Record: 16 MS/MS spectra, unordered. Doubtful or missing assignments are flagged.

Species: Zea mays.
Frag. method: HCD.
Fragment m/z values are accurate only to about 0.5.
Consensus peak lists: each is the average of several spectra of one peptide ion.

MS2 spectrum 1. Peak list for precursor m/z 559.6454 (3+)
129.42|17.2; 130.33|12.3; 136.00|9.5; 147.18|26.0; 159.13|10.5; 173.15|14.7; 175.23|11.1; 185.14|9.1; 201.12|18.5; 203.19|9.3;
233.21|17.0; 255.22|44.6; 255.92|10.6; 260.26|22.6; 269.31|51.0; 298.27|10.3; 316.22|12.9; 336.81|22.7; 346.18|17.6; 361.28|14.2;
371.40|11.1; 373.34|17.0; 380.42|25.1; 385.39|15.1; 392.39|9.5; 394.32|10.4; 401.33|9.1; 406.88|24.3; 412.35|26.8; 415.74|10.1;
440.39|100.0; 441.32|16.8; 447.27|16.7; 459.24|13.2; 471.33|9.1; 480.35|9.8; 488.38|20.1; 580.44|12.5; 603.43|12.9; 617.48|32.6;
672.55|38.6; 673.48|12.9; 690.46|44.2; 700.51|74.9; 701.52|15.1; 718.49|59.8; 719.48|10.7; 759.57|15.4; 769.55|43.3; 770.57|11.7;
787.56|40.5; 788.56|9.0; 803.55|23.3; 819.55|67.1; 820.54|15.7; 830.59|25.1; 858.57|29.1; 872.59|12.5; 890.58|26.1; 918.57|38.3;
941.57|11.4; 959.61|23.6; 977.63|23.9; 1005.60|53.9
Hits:
- LRGLPYSATTEDIIK | 0.99
Formula: C75H125N19O24
Explained intensity: 58%
Ion assignments:
m/z 147.18: y_1
m/z 260.26: y_2
m/z 269.31: b_5++
m/z 373.34: y_3
m/z 385.39: b_7-H2O++
m/z 394.32: b_7++
m/z 412.35: a_4
m/z 440.39: b_4
m/z 441.32: b_4 isotope
m/z 471.33: y_4-NH3 or b_9-H2O++
m/z 480.35: b_9++ or y_9-H2O++
m/z 488.38: y_4
m/z 617.48: y_5
m/z 672.55: a_6
m/z 700.51: b_6
m/z 701.52: b_6 isotope
m/z 718.49: y_6
m/z 719.48: y_6 isotope
m/z 769.55: b_7-H2O
m/z 770.57: b_7-H2O isotope
m/z 787.56: b_7
m/z 788.56: b_7 isotope
m/z 819.55: y_7
m/z 820.54: y_7 isotope
m/z 858.57: b_8
m/z 890.58: y_8
m/z 941.57: b_9-H2O
m/z 959.61: b_9
m/z 977.63: y_9

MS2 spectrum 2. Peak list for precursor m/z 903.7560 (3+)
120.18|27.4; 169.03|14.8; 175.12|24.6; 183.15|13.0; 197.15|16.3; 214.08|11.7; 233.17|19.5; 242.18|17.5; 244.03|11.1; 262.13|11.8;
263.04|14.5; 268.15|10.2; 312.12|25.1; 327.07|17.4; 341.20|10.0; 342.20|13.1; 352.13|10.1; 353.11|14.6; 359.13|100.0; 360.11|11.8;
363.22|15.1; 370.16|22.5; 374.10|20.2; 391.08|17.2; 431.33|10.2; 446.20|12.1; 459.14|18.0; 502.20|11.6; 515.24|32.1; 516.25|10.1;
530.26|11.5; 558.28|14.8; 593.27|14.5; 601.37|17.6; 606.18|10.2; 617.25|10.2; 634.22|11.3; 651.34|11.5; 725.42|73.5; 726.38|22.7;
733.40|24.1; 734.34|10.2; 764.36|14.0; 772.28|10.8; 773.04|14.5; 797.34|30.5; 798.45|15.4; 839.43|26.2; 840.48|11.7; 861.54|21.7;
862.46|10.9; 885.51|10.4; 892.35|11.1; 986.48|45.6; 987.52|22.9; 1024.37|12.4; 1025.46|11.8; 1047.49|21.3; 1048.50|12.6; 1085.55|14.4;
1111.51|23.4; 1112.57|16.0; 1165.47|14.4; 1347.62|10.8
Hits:
- QDM[+15.9949]PYLQ[+0.9840]DGTPVDM[+15.9949]VFNPLGVPSR | 0.65
- QDM[+15.9949]PYLQDGTPVDM[+15.9949]VFN[+0.9840]PLGVPSR | 0.30
Positional isomers that this scan does not fully resolve.
Ion assignments, assuming the first:
m/z 120.18: Imm-F
m/z 175.12: y_1
m/z 244.03: b_2
m/z 262.13: y_2
m/z 341.20: y_3-H2O
m/z 359.13: y_3
m/z 360.11: y_3 isotope
m/z 363.22: y_7++ or a_3
m/z 374.10: b_3-NH3
m/z 391.08: b_3
m/z 515.24: y_5
m/z 516.25: y_5 isotope
m/z 634.22: b_5-NH3
m/z 651.34: b_5
m/z 725.42: y_7
m/z 726.38: y_7 isotope
m/z 764.36: b_6
m/z 772.28: y_14++
m/z 839.43: y_8
m/z 840.48: y_8 isotope
m/z 986.48: y_9
m/z 987.52: y_9 isotope
m/z 1085.55: y_10
m/z 1111.51: y_20++
m/z 1347.62: y_12

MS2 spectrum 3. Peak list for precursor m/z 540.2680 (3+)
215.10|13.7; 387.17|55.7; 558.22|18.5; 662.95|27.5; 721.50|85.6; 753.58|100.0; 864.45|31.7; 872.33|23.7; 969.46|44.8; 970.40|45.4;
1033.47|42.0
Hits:
- LYGDHGLDVM[+15.9949]DVLR | 0.90
Formula: C70H111N19O23S
Explained intensity: 59%
Ion assignments:
m/z 387.17: y_3
m/z 558.22: a_5
m/z 662.95: y_12-H2O++
m/z 753.58: y_13++
m/z 970.40: b_9
m/z 1033.47: y_9

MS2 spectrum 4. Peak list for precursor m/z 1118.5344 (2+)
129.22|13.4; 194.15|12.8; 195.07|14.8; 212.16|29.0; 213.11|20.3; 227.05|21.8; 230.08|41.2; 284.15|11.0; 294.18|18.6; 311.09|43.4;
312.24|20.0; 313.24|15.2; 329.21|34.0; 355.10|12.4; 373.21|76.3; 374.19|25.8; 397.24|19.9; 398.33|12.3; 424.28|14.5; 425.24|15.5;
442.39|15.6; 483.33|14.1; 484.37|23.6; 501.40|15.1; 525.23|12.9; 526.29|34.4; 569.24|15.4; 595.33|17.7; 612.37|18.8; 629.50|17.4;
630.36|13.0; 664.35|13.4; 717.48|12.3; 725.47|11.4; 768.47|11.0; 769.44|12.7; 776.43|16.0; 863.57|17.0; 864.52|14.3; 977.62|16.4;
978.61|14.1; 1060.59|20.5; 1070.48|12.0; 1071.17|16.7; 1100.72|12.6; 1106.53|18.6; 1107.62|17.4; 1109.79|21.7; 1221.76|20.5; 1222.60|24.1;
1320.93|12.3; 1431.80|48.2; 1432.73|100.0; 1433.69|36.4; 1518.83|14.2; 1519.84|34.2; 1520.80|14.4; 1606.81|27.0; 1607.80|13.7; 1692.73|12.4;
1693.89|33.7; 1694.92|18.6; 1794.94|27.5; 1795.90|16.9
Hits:
- QTVLTSSSPLDEN[+0.9840]SFQQPEK | 0.95
Formula: C95H150N24O38
Explained intensity: 61%
Ion assignments:
m/z 129.22: y_1-H2O
m/z 212.16: b_2-H2O
m/z 230.08: b_2
m/z 311.09: b_3-H2O
m/z 329.21: b_3
m/z 373.21: y_3
m/z 374.19: y_3 isotope
m/z 424.28: b_4-H2O
m/z 425.24: b_4-NH3
m/z 442.39: b_4
m/z 483.33: y_4-H2O
m/z 484.37: y_4-NH3
m/z 501.40: y_4
m/z 525.23: b_5-H2O
m/z 526.29: b_5-NH3
m/z 612.37: b_6-H2O or y_5-NH3
m/z 629.50: y_5
m/z 717.48: b_7
m/z 776.43: y_6
m/z 863.57: y_7
m/z 1109.79: prec-H2O++
m/z 1222.60: y_10
m/z 1432.73: y_12
m/z 1433.69: y_12 isotope
m/z 1519.84: y_13
m/z 1520.80: y_13 isotope
m/z 1606.81: y_14
m/z 1693.89: y_15
m/z 1694.92: y_15 isotope
m/z 1794.94: y_16
m/z 1795.90: y_16 isotope

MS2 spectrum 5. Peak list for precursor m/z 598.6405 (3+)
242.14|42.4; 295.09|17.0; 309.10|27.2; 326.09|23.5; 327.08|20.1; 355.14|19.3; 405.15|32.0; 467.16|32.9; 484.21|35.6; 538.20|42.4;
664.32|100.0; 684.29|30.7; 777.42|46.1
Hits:
- QLNQAEFDALLQEFK | 0.90
Formula: C81H124N20O26
Explained intensity: 77%
Ion assignments:
m/z 242.14: b_2
m/z 405.15: y_3-H2O
m/z 467.16: b_4-NH3
m/z 484.21: b_4
m/z 538.20: b_5-NH3
m/z 664.32: y_5
m/z 684.29: b_6
m/z 777.42: y_6

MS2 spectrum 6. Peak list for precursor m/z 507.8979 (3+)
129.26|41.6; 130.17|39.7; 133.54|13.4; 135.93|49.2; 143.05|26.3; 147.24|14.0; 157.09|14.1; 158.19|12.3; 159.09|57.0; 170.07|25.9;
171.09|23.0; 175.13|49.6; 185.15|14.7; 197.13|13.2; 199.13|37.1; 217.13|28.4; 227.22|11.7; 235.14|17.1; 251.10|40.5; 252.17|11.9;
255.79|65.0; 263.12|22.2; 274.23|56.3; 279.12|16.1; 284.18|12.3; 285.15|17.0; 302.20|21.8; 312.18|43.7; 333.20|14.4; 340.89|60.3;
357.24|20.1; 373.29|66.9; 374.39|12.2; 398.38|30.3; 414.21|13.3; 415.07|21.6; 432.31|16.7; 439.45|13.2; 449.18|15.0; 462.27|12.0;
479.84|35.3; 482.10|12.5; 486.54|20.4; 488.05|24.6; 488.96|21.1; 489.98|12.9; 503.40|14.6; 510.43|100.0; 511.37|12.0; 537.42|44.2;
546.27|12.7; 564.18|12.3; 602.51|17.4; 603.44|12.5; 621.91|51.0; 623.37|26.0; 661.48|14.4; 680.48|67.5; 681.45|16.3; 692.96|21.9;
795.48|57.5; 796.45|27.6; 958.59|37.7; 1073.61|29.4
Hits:
- M[+15.9949]DWDYDGLHVVR | 0.99
Formula: C67H96N18O21S
Explained intensity: 55%
Ion assignments:
m/z 135.93: Imm-Y
m/z 159.09: Imm-W
m/z 175.13: y_1
m/z 235.14: a_2
m/z 255.79: y_4++
m/z 263.12: b_2
m/z 274.23: y_2
m/z 340.89: y_6++
m/z 373.29: y_3
m/z 374.39: y_3 isotope
m/z 398.38: y_7++
m/z 449.18: b_3
m/z 479.84: y_8++
m/z 510.43: y_4
m/z 511.37: y_4 isotope
m/z 537.42: y_9++
m/z 546.27: b_4-H2O
m/z 564.18: b_4
m/z 623.37: y_5
m/z 680.48: y_6
m/z 681.45: y_6 isotope
m/z 795.48: y_7
m/z 796.45: y_7 isotope
m/z 958.59: y_8
m/z 1073.61: y_9

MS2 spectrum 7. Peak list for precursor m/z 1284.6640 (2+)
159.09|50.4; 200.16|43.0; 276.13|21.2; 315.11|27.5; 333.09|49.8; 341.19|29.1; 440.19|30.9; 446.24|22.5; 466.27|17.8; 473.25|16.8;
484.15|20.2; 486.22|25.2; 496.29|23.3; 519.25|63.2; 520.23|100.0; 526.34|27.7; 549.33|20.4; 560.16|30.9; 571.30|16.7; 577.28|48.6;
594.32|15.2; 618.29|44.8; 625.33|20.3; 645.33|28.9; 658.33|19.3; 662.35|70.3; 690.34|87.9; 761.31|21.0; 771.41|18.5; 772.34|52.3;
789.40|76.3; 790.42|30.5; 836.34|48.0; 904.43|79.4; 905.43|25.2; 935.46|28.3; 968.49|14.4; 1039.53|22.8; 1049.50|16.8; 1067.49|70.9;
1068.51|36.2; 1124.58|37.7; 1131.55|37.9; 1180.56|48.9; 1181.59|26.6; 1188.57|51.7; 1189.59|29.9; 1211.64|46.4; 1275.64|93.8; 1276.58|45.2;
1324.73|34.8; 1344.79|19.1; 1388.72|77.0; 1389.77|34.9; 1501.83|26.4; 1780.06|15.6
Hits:
- PFFQGLVDYIISGPVVAM[+15.9949]VWEGK | 0.99
Formula: C123H182N26O32S
Explained intensity: 69%
Ion assignments:
m/z 159.09: Imm-W
m/z 315.11: y_3-H2O
m/z 333.09: y_3
m/z 519.25: y_4
m/z 520.23: b_4
m/z 549.33: a_5
m/z 560.16: b_5-NH3
m/z 577.28: b_5
m/z 618.29: y_5
m/z 662.35: a_6
m/z 690.34: b_6
m/z 761.31: a_7
m/z 771.41: b_7-H2O
m/z 772.34: b_7-NH3
m/z 789.40: b_7
m/z 790.42: b_7 isotope
m/z 836.34: y_7
m/z 904.43: b_8
m/z 905.43: b_8 isotope
m/z 935.46: y_8
m/z 1039.53: a_9
m/z 1049.50: b_9-H2O
m/z 1067.49: b_9
m/z 1068.51: b_9 isotope
m/z 1131.55: y_10
m/z 1180.56: b_10
m/z 1181.59: b_10 isotope
m/z 1188.57: y_11
m/z 1189.59: y_11 isotope
m/z 1388.72: y_13
m/z 1389.77: y_13 isotope
m/z 1501.83: y_14
m/z 1780.06: y_16

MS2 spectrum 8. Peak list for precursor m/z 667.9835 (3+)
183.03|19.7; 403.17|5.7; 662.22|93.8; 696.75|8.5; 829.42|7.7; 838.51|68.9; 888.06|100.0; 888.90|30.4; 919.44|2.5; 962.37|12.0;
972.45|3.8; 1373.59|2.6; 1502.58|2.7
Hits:
- QVVADVGEREEEEEEVR | 0.90
Formula: C81H132N24O35
Explained intensity: 78%
Ion assignments:
m/z 403.17: y_3
m/z 662.22: prec-H2O+++
m/z 829.42: y_14-H2O++
m/z 838.51: y_14++
m/z 888.06: y_15++
m/z 919.44: y_7
m/z 1373.59: y_11-NH3

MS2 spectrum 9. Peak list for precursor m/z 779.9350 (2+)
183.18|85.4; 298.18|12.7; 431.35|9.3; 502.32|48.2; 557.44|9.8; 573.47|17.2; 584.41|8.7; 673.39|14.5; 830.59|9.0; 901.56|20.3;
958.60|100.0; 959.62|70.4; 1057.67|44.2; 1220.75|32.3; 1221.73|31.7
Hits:
- PLQYVGIEVWQVK | 0.90
Formula: C75H115N17O19
Explained intensity: 83%
Ion assignments:
m/z 183.18: a_2
m/z 502.32: b_4
m/z 573.47: a_5
m/z 584.41: b_5-NH3
m/z 901.56: y_7
m/z 958.60: y_8
m/z 959.62: y_8 isotope
m/z 1057.67: y_9
m/z 1220.75: y_10

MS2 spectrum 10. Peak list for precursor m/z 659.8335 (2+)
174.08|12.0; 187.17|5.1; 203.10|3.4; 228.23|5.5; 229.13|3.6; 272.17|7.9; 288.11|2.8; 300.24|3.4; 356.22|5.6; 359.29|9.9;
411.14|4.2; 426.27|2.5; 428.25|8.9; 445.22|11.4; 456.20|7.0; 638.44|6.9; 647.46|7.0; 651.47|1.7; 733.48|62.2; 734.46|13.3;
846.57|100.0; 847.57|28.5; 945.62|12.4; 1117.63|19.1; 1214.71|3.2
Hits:
- NSDGVLSGTELAR | 0.90
Formula: C53H91N17O22
Explained intensity: 84%
Ion assignments:
m/z 174.08: a_2
m/z 228.23: y_2-H2O
m/z 300.24: b_3-NH3
m/z 356.22: b_4-H2O
m/z 359.29: y_3
m/z 445.22: a_5
m/z 456.20: b_5-NH3
m/z 733.48: y_7
m/z 734.46: y_7 isotope
m/z 846.57: y_8
m/z 847.57: y_8 isotope
m/z 945.62: y_9
m/z 1117.63: y_11

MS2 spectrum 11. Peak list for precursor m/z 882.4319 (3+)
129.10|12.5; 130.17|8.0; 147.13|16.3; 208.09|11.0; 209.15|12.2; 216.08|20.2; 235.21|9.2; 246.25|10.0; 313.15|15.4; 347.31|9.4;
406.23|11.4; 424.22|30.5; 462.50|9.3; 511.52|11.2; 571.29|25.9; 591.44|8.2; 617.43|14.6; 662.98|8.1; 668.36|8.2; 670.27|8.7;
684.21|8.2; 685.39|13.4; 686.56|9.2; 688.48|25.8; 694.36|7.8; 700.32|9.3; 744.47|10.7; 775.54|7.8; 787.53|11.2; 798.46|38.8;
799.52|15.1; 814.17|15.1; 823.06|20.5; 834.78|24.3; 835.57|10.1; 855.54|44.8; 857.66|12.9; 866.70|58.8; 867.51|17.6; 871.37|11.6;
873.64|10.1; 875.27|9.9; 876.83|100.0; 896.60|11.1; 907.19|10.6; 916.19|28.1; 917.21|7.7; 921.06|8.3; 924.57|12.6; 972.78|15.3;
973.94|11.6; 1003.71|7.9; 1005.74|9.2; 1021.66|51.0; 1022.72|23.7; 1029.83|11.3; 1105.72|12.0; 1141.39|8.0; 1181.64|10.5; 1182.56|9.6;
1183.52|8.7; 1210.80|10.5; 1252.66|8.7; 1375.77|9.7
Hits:
- QPSQFNLVSGTSM[+15.9949]AC[+57.0215]PHVAGAAATVK | 0.99
Formula: C112H181N33O37S2
Explained intensity: 65%
Ion assignments:
m/z 147.13: y_1
m/z 208.09: b_2-H2O
m/z 209.15: b_2-NH3
m/z 246.25: y_2
m/z 313.15: b_3
m/z 347.31: y_3
m/z 424.22: b_4-NH3
m/z 511.52: y_11++
m/z 571.29: b_5-NH3
m/z 591.44: y_12++
m/z 617.43: y_7
m/z 685.39: b_6-NH3
m/z 688.48: y_8
m/z 700.32: y_14++
m/z 787.53: y_9
m/z 798.46: b_7-NH3
m/z 799.52: b_7-NH3 isotope
m/z 823.06: y_17++
m/z 866.70: y_18++
m/z 876.83: prec-H2O+++
m/z 896.60: b_8-H2O
m/z 916.19: y_19++
m/z 921.06: b_17-H2O++
m/z 924.57: y_10
m/z 972.78: y_20++
m/z 1003.71: y_11-H2O
m/z 1021.66: y_11
m/z 1022.72: y_11 isotope
m/z 1029.83: y_21++
m/z 1105.72: b_22-H2O++
m/z 1181.64: y_12
m/z 1182.56: y_12 isotope
m/z 1210.80: y_24++
m/z 1252.66: y_13

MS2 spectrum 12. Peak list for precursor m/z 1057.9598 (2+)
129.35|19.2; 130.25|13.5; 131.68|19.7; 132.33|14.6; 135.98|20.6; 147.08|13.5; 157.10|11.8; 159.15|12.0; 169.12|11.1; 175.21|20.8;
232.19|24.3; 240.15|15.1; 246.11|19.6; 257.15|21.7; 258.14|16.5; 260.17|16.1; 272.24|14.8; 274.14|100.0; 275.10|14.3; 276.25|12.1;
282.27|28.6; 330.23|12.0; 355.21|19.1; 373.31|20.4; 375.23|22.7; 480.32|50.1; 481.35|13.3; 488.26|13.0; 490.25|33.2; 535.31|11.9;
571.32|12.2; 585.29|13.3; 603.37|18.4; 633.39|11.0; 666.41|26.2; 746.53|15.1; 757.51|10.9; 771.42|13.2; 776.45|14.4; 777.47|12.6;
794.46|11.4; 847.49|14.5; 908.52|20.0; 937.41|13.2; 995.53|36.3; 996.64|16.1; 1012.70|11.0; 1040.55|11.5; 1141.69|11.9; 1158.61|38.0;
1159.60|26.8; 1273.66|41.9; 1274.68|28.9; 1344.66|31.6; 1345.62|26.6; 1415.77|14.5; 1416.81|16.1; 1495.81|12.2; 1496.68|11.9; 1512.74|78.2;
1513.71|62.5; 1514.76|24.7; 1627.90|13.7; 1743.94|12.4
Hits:
- LC[+57.0215]VDDPAADYSNQWGFEK | 0.99
Formula: C93H131N23O32S
Explained intensity: 63%
Ion assignments:
m/z 147.08: y_1
m/z 159.15: Imm-W
m/z 246.11: a_2
m/z 257.15: b_2-NH3
m/z 274.14: b_2
m/z 276.25: y_2
m/z 355.21: b_3-H2O
m/z 373.31: b_3
m/z 480.32: y_4
m/z 481.35: y_4 isotope
m/z 488.26: b_4
m/z 585.29: b_5-H2O
m/z 603.37: b_5
m/z 666.41: y_5
m/z 771.42: b_7
m/z 776.45: y_6-H2O
m/z 794.46: y_6
m/z 908.52: y_7
m/z 995.53: y_8
m/z 996.64: y_8 isotope
m/z 1158.61: y_9
m/z 1159.60: y_9 isotope
m/z 1273.66: y_10
m/z 1274.68: y_10 isotope
m/z 1344.66: y_11
m/z 1345.62: y_11 isotope
m/z 1415.77: y_12
m/z 1416.81: y_12 isotope
m/z 1495.81: y_13-NH3
m/z 1496.68: y_13-NH3 isotope
m/z 1512.74: y_13
m/z 1513.71: y_13 isotope
m/z 1627.90: y_14

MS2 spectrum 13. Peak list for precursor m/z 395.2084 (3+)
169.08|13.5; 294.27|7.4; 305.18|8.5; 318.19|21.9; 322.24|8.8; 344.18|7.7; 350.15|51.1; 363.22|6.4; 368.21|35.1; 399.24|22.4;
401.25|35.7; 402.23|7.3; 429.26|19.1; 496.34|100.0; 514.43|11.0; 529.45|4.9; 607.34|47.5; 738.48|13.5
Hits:
- LQGFIEPDHK | 0.90
Formula: C54H82N14O16
Explained intensity: 37%
Ion assignments:
m/z 399.24: y_3
m/z 429.26: b_4-NH3
m/z 496.34: y_4
m/z 738.48: y_6

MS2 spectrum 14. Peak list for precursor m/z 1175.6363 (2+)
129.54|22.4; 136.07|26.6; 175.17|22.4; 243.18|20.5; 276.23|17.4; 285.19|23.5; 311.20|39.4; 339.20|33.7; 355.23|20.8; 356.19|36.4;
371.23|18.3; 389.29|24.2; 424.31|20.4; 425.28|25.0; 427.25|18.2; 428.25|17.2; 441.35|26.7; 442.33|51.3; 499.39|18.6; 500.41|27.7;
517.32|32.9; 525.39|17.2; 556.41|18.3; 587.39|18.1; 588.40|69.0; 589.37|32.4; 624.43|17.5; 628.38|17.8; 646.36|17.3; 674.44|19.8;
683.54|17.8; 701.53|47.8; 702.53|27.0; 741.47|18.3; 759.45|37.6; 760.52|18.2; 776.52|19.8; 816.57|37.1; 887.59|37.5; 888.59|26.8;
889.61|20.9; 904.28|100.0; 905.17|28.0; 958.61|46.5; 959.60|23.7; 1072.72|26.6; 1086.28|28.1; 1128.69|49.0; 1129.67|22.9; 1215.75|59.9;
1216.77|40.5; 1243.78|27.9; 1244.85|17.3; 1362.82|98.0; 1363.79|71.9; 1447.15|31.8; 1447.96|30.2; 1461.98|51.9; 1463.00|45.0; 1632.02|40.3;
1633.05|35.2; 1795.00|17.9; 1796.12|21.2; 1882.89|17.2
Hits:
- LANGLSYGLVFSGIAADLAQIEK | 0.99
Formula: C107H172N26O33
Explained intensity: 63%
Ion assignments:
m/z 136.07: Imm-Y
m/z 276.23: y_2
m/z 339.20: b_4-NH3
m/z 356.19: b_4
m/z 371.23: y_3-H2O
m/z 389.29: y_3
m/z 441.35: a_5
m/z 499.39: y_4-H2O
m/z 500.41: y_4-NH3
m/z 517.32: y_4
m/z 556.41: b_6
m/z 588.40: y_5
m/z 589.37: y_5 isotope
m/z 683.54: y_6-H2O
m/z 701.53: y_6
m/z 759.45: b_8-NH3
m/z 760.52: b_8-NH3 isotope
m/z 776.52: b_8
m/z 816.57: y_7
m/z 887.59: y_8
m/z 888.59: y_8 isotope
m/z 889.61: b_9
m/z 958.61: y_9
m/z 959.60: y_9 isotope
m/z 1128.69: y_11
m/z 1129.67: y_11 isotope
m/z 1215.75: y_12
m/z 1216.77: y_12 isotope
m/z 1362.82: y_13
m/z 1363.79: y_13 isotope
m/z 1461.98: y_14
m/z 1463.00: y_14 isotope
m/z 1632.02: y_16
m/z 1633.05: y_16 isotope
m/z 1795.00: y_17
m/z 1796.12: y_17 isotope

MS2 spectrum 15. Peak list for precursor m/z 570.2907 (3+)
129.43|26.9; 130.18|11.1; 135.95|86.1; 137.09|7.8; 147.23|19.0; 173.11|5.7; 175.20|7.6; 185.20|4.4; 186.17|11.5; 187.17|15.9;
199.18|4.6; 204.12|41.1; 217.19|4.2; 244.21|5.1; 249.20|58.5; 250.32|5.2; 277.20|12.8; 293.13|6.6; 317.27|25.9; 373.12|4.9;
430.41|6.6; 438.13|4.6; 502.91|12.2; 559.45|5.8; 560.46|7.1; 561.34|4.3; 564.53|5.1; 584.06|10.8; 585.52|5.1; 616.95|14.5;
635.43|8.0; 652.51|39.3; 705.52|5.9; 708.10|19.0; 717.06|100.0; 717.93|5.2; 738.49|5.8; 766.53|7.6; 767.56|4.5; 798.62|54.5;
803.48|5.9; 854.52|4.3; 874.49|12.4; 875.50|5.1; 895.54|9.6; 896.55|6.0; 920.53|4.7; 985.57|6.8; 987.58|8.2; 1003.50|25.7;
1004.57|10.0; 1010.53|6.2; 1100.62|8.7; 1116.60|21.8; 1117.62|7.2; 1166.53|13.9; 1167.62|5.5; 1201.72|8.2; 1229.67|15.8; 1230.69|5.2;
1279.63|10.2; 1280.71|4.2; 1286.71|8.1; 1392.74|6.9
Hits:
- LYEALDRC[+57.0215]EEILGK | 0.99
Formula: C74H121N19O25S
Explained intensity: 66%
Ion assignments:
m/z 135.95: Imm-Y
m/z 147.23: y_1
m/z 186.17: y_2-H2O
m/z 187.17: y_2-NH3
m/z 204.12: y_2
m/z 249.20: a_2
m/z 277.20: b_2
m/z 317.27: y_3
m/z 430.41: y_4
m/z 502.91: y_8++
m/z 559.45: y_5
m/z 560.46: y_9++
m/z 564.53: prec-H2O+++
m/z 616.95: y_10++
m/z 652.51: y_11++
m/z 705.52: b_6
m/z 708.10: y_12-H2O++
m/z 717.06: y_12++
m/z 798.62: y_13++
m/z 987.58: y_8-NH3
m/z 1003.50: b_8-H2O
m/z 1279.63: b_10
m/z 1280.71: b_10 isotope
m/z 1286.71: y_11-NH3
m/z 1392.74: b_11

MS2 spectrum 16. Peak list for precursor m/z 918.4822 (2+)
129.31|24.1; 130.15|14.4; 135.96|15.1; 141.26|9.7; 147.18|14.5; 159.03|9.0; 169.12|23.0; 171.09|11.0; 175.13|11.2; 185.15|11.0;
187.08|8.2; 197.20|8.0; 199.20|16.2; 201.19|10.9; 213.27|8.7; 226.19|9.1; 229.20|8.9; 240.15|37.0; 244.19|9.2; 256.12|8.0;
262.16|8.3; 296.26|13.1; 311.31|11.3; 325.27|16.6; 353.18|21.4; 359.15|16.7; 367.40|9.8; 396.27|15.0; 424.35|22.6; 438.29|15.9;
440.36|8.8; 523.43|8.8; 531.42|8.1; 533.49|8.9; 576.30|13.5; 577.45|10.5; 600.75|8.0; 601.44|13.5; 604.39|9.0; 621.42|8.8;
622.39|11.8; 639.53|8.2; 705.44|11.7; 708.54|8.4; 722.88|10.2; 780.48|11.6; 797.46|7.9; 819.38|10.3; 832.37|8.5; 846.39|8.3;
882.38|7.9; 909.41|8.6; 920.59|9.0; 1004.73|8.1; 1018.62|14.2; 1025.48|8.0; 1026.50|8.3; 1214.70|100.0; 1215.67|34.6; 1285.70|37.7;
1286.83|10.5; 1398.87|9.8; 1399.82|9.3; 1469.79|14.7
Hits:
- PTPAALAPVVTLEGC[+57.0215]PDK | 0.99
Formula: C81H134N20O26S
Explained intensity: 46%
Ion assignments:
m/z 147.18: y_1
m/z 171.09: a_2
m/z 199.20: b_2
m/z 244.19: y_2-H2O
m/z 262.16: y_2
m/z 296.26: b_3
m/z 359.15: y_3
m/z 367.40: b_4
m/z 438.29: b_5
m/z 523.43: a_6
m/z 576.30: y_5
m/z 604.39: b_7-H2O
m/z 622.39: b_7
m/z 705.44: y_6
m/z 909.41: prec-H2O++
m/z 1018.62: b_11 or y_9
m/z 1214.70: y_11
m/z 1215.67: y_11 isotope
m/z 1285.70: y_12
m/z 1286.83: y_12 isotope
m/z 1398.87: y_13
m/z 1399.82: y_13 isotope
m/z 1469.79: y_14